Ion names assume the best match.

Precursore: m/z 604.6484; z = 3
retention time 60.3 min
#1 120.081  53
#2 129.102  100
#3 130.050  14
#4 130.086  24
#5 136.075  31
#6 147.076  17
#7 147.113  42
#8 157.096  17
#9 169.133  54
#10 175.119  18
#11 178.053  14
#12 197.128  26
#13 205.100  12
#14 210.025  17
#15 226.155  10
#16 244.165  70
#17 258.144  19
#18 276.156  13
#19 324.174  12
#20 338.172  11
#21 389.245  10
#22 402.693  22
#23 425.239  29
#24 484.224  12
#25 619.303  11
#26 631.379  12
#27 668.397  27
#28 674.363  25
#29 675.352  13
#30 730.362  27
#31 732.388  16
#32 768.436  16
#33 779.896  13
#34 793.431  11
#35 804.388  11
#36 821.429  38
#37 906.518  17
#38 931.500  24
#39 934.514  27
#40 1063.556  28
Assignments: y1 (175.12), y5 (631.38), y6 (768.44), y7 (931.50), y12++ (730.36), y13++ (779.90), b2 (157.10), a2 (129.10), a3 (226.16), immonium Y (136.08)
Proposed peptide: GVPVGEDQVYHIELTR - high
Precursor mass error: +1.1 ppm; Share of listed intensity explained: 28%; Cleavages seen: 7 of 15; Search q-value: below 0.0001; Termini: one end was not made by the enzyme

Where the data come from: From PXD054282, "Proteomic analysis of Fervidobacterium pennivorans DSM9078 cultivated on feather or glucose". Sample: Fervidobacterium pennivorans DSM 9078. The sample: strain: DSM 9078; genome: CP003260. Proteins were subjected to digestion with trypsin. Data were collected on Orbitrap Exploris 480.